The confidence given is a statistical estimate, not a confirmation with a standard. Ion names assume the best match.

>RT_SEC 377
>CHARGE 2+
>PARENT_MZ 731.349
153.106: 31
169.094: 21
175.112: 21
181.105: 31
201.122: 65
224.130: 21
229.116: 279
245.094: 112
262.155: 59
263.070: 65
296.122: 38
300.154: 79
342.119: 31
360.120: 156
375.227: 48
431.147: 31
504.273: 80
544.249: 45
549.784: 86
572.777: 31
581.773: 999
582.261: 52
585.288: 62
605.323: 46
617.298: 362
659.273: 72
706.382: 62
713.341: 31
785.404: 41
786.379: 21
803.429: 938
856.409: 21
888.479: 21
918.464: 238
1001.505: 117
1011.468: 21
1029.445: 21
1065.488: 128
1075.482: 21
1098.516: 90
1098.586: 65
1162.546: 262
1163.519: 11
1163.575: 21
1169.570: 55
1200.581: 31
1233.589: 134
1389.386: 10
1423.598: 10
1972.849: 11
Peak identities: 201.122 a2, 229.116 b2, 262.155 y2, 263.070 int(M[+15.9949]D), 300.154 b3, 504.273 y4, 544.249 b5, 572.777 y10-H2O 2+, 581.773 y10 2+, 605.323 y5, 617.298 y11 2+, 659.273 b6, 706.382 y6, 785.404 y7-H2O, 803.429 y7, 918.464 y8, 1065.488 y9, 1162.546 y10, 1233.589 y11
Assignment: VEAPM[+15.9949]DPTTELSR
Match confidence: 0.99
Could also be: nothing close
Theoretical neutral mass: 1460.6817 Da; Explained intensity: 75%; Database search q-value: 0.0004; Precursor neutral mass: 1460.683 Da; Order taken from the database: V1-E2, E10-L11, S12-R13

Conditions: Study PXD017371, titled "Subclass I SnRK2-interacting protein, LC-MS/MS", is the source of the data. The sample is from Arabidopsis thaliana. Sample conditions: material: seedlings, GFP immunoprecipitate; extract: anti-GFP co-immunoprecipitation. The protease here was trypsin. These spectra were measured on TripleTOF 5600.